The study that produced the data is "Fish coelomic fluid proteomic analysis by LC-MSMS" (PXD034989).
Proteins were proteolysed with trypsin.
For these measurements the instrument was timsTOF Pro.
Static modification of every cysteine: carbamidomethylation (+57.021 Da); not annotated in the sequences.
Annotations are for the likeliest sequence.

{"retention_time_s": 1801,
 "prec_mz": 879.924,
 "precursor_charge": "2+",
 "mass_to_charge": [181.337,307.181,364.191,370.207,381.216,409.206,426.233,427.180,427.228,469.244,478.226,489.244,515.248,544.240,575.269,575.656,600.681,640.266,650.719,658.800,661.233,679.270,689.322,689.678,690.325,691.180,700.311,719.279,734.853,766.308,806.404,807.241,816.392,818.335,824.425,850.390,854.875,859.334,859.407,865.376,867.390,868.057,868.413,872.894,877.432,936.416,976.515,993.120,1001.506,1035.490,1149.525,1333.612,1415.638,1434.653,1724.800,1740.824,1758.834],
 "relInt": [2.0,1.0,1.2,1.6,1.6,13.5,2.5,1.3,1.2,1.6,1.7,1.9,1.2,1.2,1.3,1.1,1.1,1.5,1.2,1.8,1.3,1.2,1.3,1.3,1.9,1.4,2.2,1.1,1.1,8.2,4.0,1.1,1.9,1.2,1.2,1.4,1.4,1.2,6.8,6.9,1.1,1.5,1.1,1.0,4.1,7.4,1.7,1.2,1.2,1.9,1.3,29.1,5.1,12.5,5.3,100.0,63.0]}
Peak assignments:
478.226	y4
766.308	y6 +QC
865.376	y7 +V
936.416	y8 +A
1035.490	y9 +V
1149.525	y10 +N
575.269	y10 2+
1333.612	y12 +PS
1434.653	y13 +T
426.233	b4
658.800	y12-NH3 2+
307.181	b3-H2O
409.206	b4-NH3
806.404	b8-NH3
877.432	b9-NH3
976.515	b10-NH3
1758.834	prec
Ranked matches: {"QPVTPSNVAVQCSESR": 0.99}
PTMs: only the fixed ones
Molecular formula: C71H119N23O27S
Theoretical neutral mass: 1757.8366 Da
Backbone bonds with an ion: 8 of 15
From protein: Zona pellucida sperm-binding protein 3 (LOC113079059, A0A6P6NEP2)
Residues: 114-129
Order not shown by the fragments: Q1-V3, P5-S6, Q11-C12, S13-R16